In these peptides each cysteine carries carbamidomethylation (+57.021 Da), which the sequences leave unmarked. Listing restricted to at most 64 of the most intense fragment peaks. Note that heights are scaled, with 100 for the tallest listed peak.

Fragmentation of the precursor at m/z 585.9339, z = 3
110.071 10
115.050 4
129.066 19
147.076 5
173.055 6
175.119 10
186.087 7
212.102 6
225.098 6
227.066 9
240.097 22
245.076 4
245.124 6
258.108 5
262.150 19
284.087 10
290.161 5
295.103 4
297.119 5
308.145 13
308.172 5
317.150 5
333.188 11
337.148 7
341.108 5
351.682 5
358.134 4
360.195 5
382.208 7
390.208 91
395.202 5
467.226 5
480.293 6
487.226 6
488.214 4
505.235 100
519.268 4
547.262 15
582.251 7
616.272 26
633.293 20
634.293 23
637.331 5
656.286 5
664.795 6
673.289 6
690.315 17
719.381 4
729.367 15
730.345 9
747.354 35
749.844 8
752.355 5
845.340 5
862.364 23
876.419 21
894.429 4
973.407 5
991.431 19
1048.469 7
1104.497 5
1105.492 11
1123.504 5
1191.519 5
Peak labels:
175.12  y_1 +R
262.15  y_2 +S
333.19  y_3 +A
390.21  y_4 +G
505.24  y_5 +D
633.29  y_6 +Q
317.15  y_6++
690.32  y_7 +G
862.36  y_9 +DG
1104.50  y_11 +LE
1191.52  y_12 +S
664.80  y_13++ +H
749.84  y_15++ +GI
258.11  b_2 +EQ
894.43  b_8
1123.50  b_11 +DGG
245.12  y_2-NH3
487.23  y_5-H2O
488.21  y_5-NH3
616.27  y_6-NH3
308.15  y_6-H2O++
673.29  y_7-NH3
337.15  y_7-NH3++
845.34  y_9-NH3
656.29  y_13-NH3++
240.10  b_2-H2O
297.12  b_3-H2O
547.26  b_5-H2O
634.29  b_6-H2O
876.42  b_8-H2O
1048.47  b_10-H2O
1105.49  b_11-H2O
115.05  int. GG
129.07  int. GA
173.06  int. DG
186.09  int. QG
225.10  int. HS
227.07  int. ED-H2O
245.08  int. ED
308.17  int. GIH
358.13  int. DGGQ
395.20  int. GIHS
467.23  int. HSLE
110.07  imm H
Top candidate: EQGIHSLEDGGQDGASR
Confidence: 0.99
PTMs: none; Precursor error: -1.2 ppm; Matched intensity: 78%; Cleavages seen: 12 of 16; Source protein: Mitochondrial disaggregase (CLPB, Q9H078); Species: Homo sapiens; Residues the ladder does not order: E1-Q2, G3-I4, L7-E8, D9-G10

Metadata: Sample from Homo sapiens. Digestion protease: trypsin. The technique used to fragment the peptides was HCD.